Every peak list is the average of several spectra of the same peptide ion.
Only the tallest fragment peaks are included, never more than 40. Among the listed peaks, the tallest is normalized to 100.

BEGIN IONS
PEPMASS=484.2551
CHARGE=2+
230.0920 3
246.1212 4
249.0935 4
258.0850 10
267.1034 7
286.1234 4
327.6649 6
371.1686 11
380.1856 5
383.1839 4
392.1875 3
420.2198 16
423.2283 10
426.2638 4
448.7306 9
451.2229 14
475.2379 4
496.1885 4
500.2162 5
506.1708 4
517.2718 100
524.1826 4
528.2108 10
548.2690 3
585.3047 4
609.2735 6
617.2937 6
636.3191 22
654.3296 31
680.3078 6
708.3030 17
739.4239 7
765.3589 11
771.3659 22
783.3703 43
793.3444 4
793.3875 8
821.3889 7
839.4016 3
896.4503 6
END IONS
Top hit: ALEHPC[Carbamidomethyl]IK 99%
Formula: C42H70N12O12S; Intensity explained: 76%; Bonds covered: 7 of 7; Order not fixed by the main ion series: none
Peak labels:
- y(4), 517.2718
- y(6), 783.3703
- y(5), 654.3296
- b(6), 708.3030
- y(3), 420.2198
- b(4), 451.2229
- internal PC[Carbamidomethyl]I, 371.1686
- y(6)-H2O, 765.3589
- a(4), 423.2283
- internal PC[Carbamidomethyl], 258.0850
- y(7)++, 448.7306
- a(7), 793.3875
- internal EH, 267.1034
- b(7), 821.3889
- a(6), 680.3078
- y(7), 896.4503
- y(5)++, 327.6649
- internal LEH, 380.1856
- internal EHPC[Carbamidomethyl], 524.1826
- y(6)-H2O++, 383.1839
- precursor-H2O++, 475.2379
- internal EH-H2O, 249.0935
- b(5), 548.2690
- internal PC[Carbamidomethyl]-CO, 230.0920
- y(6)++, 392.1875

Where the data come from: The material is from Zea mays. The fragments were produced by CID.